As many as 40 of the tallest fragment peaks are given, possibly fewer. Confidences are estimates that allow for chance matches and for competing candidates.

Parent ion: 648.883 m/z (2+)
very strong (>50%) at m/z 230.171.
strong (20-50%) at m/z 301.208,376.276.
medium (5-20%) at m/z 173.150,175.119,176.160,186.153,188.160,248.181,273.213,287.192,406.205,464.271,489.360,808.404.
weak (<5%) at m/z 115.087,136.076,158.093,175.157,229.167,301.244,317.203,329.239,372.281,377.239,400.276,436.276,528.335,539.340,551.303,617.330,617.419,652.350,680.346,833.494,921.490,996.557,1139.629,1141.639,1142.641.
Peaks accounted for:
376.276: y1
489.360: y2
617.419: y3
833.494: y5
996.557: y6
301.208: b1
464.271: b2
551.303: b3
680.346: b4
808.404: b5
921.490: b6
273.213: a1
436.276: a2
652.350: a4
136.076: imm. Y
230.171: intact tag
Best candidate: (+229.16)-AYSEQLK(+229.16)
Probability correct: 0.99
Other possibilities: n/a
PTMs: a TMT 6/10/11-plex tag on the N-terminus and a TMT 6/10/11-plex tag on K7 | Chemical formula: C53[13C]8H99N11[15N]2O17 | Calculated mass: 1295.7491 Da | From protein: C2 domain-containing protein (EMIHUDRAFT_111026, R1FHL7) | Position in protein: 2053-2059 | Organism: Emiliania huxleyi | Order not fixed by the main ion series: none

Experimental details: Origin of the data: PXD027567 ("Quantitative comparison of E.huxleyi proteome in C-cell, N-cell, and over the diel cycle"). Sampled organism(s): Emiliania huxleyi. Digest: trypsin. Fragmentation was carried out by HCD, with Q Exactive HF as the instrument.